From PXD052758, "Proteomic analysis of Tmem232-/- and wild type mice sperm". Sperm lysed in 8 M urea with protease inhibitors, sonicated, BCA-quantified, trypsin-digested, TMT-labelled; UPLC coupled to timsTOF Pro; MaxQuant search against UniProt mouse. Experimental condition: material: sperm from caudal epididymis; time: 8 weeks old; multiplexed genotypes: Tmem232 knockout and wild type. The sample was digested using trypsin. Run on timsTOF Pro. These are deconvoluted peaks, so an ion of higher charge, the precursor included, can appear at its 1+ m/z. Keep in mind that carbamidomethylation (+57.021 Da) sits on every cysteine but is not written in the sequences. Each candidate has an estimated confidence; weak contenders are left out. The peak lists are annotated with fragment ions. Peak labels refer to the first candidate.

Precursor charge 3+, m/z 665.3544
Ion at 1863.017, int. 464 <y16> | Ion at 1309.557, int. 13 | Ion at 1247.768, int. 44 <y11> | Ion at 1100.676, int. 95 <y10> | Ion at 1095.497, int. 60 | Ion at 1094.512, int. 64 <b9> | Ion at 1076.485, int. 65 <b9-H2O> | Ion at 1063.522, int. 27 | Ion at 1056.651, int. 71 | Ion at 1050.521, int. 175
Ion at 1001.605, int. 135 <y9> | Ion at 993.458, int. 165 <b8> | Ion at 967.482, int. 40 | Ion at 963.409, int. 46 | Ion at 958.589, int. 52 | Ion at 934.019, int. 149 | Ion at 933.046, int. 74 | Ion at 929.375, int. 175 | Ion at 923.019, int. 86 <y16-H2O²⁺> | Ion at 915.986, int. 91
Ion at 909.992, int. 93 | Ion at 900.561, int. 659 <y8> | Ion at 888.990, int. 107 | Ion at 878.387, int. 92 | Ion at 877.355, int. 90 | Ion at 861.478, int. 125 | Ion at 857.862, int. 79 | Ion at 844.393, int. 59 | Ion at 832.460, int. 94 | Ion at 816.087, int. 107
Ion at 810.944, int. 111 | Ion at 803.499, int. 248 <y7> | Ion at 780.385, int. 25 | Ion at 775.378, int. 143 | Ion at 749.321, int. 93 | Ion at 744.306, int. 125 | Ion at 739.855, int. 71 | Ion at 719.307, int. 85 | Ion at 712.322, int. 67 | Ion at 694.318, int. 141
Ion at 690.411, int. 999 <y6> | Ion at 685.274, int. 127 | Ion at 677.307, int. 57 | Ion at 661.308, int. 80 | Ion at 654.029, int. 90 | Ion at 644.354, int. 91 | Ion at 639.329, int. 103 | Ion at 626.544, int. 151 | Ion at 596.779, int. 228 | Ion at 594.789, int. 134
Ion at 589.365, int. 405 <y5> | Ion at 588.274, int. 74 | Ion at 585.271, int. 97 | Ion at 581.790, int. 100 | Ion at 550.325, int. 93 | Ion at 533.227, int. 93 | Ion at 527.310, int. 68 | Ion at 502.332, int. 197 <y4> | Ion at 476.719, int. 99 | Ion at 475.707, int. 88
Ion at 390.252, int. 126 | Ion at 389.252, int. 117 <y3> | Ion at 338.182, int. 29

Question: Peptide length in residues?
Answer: The peptide has 17 residues.

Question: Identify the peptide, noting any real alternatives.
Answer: MSLDYHFVTPLTSLTIR
Estimated confidence: 99%

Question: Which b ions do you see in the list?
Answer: b8 and b9.

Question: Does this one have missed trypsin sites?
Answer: Zero.

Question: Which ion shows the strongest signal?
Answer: m/z 690.411 is due to y6, that is, the last 6 residues (TSLTIR), charge 1+.

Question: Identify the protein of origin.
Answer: Inter-alpha-trypsin inhibitor heavy chain H1 (Itih1, Q61702), residues 593 to 609.